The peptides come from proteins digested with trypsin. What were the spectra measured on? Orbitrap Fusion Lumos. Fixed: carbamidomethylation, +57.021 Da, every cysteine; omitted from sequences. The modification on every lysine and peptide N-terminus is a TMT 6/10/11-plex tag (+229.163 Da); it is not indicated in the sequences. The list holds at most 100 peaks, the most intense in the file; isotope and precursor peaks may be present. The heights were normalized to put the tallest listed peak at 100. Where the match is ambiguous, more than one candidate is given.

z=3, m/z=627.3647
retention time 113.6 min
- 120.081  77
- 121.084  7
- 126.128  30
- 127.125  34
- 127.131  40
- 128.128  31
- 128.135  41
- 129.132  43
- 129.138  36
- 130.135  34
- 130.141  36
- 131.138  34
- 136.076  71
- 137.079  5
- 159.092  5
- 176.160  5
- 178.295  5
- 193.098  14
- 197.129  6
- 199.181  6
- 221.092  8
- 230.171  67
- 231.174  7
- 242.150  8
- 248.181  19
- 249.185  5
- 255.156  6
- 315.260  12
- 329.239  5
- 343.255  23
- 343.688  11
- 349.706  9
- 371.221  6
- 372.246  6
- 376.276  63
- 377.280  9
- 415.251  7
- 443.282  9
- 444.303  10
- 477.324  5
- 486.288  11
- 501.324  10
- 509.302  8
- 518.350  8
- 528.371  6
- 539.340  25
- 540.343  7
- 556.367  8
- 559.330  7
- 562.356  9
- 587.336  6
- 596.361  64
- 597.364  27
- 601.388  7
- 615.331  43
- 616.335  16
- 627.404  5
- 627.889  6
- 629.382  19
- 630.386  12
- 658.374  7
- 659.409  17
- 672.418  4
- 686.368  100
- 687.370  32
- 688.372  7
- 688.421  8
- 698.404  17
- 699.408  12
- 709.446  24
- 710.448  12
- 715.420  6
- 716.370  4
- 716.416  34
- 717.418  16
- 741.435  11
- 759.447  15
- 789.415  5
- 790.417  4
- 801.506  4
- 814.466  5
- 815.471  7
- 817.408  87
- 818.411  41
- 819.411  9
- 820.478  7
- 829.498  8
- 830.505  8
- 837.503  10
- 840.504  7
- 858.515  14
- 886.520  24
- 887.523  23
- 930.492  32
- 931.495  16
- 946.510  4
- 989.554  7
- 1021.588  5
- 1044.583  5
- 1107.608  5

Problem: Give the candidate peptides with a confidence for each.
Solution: NAAEAMLLQLGYK 99%

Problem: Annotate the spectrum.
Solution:
126.13 → reporter ion
127.13 → reporter ion
127.13 → reporter ion
128.13 → reporter ion
128.14 → reporter ion
129.13 → reporter ion
129.14 → reporter ion
130.14 → reporter ion
130.14 → reporter ion
131.14 → reporter ion
136.08 → immonium Y
137.08 → immonium Y isotope
193.10 → int GY-CO
221.09 → int GY
230.17 → whole tag
231.17 → whole tag isotope
242.15 → int LQ
376.28 → y1
377.28 → y1 isotope
415.25 → b2
486.29 → b3
539.34 → y2
540.34 → y2 isotope
587.34 → a4
596.36 → y3
597.36 → y3 isotope
615.33 → b4
616.34 → b4 isotope
658.37 → a5
686.37 → b5
687.37 → b5 isotope
688.37 → b5 2nd isotope
709.45 → y4
710.45 → y4 isotope
789.42 → a6
790.42 → a6 isotope
817.41 → b6
818.41 → b6 isotope
819.41 → b6 2nd isotope
820.48 → y5-NH3
837.50 → y5
930.49 → b7
931.50 → b7 isotope

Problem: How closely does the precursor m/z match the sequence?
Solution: Against the calculated m/z of 627.3620, the error is +4.2 ppm.

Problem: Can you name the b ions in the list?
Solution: b2, b3, b4, b5, b6 and b7.